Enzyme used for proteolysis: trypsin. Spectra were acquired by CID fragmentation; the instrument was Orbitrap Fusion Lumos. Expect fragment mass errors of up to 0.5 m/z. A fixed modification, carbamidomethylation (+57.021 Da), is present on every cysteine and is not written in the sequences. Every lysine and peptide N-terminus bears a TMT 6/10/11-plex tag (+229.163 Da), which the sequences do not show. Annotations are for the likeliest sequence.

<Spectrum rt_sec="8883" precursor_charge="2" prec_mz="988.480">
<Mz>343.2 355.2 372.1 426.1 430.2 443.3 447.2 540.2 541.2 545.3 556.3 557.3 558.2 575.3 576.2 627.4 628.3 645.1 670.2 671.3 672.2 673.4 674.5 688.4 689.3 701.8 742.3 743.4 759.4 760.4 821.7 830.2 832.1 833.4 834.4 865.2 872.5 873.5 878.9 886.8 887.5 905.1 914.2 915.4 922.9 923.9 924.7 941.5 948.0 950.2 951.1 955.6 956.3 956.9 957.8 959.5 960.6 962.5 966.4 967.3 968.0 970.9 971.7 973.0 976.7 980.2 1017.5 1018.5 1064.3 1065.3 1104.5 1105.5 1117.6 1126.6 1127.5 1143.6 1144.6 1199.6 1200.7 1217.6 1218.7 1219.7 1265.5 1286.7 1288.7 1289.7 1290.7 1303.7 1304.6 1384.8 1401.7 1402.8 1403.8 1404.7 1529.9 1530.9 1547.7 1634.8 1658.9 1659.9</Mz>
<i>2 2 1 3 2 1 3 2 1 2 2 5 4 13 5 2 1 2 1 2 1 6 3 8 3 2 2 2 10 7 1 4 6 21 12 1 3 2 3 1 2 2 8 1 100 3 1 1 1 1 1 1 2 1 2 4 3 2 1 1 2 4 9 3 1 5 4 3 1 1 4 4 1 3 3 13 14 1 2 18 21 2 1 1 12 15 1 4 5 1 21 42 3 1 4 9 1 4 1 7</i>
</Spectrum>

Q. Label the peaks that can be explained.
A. 447.2 y4, 575.3 y5, 688.4 y6, 759.4 y7, 872.5 y8, 959.5 y9, 1143.6 y11, 1303.7 y12, 673.4 b4, 833.4 b5, 1017.5 b7, 1104.5 b8, 1217.6 b9, 1288.7 b10, 1401.7 b11, 1529.9 b12, 557.3 y5-18, 742.3 y7-17, 1126.6 y11-17, 576.2 y5 iso1, 674.5 b4 iso1, 689.3 y6 iso1, 743.4 y7-17 iso1, 834.4 b5 iso1, 873.5 y8 iso1, 960.6 y9 iso1

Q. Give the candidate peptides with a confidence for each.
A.
#1 ISDQCPSSLAIQENAN [confident, 99%]